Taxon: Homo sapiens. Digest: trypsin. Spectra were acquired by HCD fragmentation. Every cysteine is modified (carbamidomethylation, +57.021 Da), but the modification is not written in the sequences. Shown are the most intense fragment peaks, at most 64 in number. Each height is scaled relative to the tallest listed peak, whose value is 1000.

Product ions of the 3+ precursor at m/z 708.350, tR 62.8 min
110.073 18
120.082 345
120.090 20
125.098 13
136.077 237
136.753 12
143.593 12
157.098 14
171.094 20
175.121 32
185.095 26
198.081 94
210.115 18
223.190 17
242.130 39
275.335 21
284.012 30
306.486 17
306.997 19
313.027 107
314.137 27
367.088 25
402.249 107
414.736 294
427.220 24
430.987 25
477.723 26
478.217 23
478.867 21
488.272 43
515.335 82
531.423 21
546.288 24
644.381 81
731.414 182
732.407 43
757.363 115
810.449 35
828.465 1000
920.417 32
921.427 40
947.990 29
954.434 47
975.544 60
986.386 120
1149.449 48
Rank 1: [+42.0106]-WHFETLEYFPSELGGLR (prob. 90%)
PTMs: acetylation on the N-terminus
Chemical formula: C101H139N23O28
Calculated monoisotopic mass: 2122.0160 Da
Intensity explained: 71%
Cleavages seen: 7 of 16
Observed mass: 2122.028 Da
Labelled peaks:
immonium H 110.07
immonium F 120.08
immonium Y 136.08
int. PS-CO 157.10
y_1 175.12
int. PS 185.10
int. PSE 314.14
y_4 402.25
y_8^2 414.74
int. PSEL 427.22
y_9^2 488.27
y_5 515.34
y_6 644.38
y_7 731.41
y_8-H2O 810.45
y_8 828.47
y_9 975.54